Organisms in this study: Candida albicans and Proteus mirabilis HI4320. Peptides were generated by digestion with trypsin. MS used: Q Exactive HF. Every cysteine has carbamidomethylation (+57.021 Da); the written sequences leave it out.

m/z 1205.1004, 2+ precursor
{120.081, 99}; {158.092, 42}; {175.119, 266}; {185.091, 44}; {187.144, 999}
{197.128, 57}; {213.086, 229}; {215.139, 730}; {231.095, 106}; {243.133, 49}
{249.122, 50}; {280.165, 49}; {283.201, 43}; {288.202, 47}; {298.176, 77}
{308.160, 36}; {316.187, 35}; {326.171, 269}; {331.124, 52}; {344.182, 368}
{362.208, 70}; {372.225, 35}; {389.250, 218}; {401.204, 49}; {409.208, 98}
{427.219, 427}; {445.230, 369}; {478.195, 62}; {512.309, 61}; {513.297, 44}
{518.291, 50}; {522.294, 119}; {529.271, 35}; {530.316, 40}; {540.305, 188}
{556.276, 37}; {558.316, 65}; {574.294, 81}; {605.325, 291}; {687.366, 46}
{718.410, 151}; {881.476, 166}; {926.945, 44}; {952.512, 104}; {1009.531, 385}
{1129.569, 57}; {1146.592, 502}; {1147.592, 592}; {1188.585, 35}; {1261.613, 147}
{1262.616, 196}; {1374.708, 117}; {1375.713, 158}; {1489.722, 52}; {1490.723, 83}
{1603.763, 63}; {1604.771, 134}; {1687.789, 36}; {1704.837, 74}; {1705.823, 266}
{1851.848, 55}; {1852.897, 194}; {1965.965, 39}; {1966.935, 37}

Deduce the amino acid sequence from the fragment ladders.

The precursor ion at m/z 1205.1004 carries charge 2+, so its neutral mass is 2408.186 Da.

y series, reading in from the C-terminus, initial value water plus a proton (19.018):
y1 175.119: +156.101 = R
y2 288.202: +113.083 = L/I
y3 389.250: +101.048 = T
y4 518.291: +129.041 = E
y5 605.325: +87.034 = S
y6 718.410: +113.085 = L/I
y7 881.476: +163.066 = Y
y8 952.512: +71.036 = A
y9 1009.531: +57.019 = G
y10 1146.592: +137.061 = H
y11 1261.613: +115.021 = D
y12 1374.708: +113.095 = L/I
y13 1489.722: +115.014 = D
y14 1603.763: +114.041 = N
The gap from the last y ion to the whole peptide (MH+) is 805.43, which corresponds to an open gap

b series, read from the N-terminus, starting from a proton (1.007):
b2 215.139: +214.132 = a gap that fits L/I + T (order open)
b3 344.182: +129.043 = E
b4 445.230: +101.048 = T
b5 558.316: +113.086 = L/I

Joining the ladders at b 558.316 and y 1603.763: 248.12 = a gap that fits F + T (order open)

That gives [gap 214.132]ETL[gap 248.12]NDLDHGAYLSETLR; these steps do not settle the rest. L = Leu or Ile.

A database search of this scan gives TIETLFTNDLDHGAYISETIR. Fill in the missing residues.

214.132 = TI (calculated 214.132)
248.12 = FT (calculated 248.116)
The whole peptide comes to 2408.186 Da, against 2408.186 measured.

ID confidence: firm, 99%
Matched peaks: 120.08 is imm. F, 158.09 is y1-NH3, 175.12 is y1, 187.14 is a2, 197.13 is b2-H2O, 213.09 is internal ET-H2O, 215.14 is b2, 231.10 is internal ET, 243.13 is internal IE, 249.12 is internal FT, 288.20 is y2, 316.19 is a3, 326.17 is b3-H2O, 331.12 is internal TND, 344.18 is b3, 362.21 is internal TLF, 372.23 is y3-NH3, 389.25 is y3, 427.22 is b4-H2O, 445.23 is b4, 478.20 is internal FTND, 518.29 is y4, 530.32 is a5, 540.31 is b5-H2O, 558.32 is b5, 605.33 is y5, 687.37 is b6-H2O, 718.41 is y6, 881.48 is y7, 952.51 is y8, 1009.53 is y9, 1129.57 is y10-NH3, 1146.59 is y10, 1147.59 is y10 isotope, 1261.61 is y11, 1262.62 is y11 isotope, 1374.71 is y12, 1375.71 is y12 isotope, 1489.72 is y13, 1490.72 is y13 isotope, 1603.76 is y14, 1687.79 is y15-NH3, 1704.84 is y15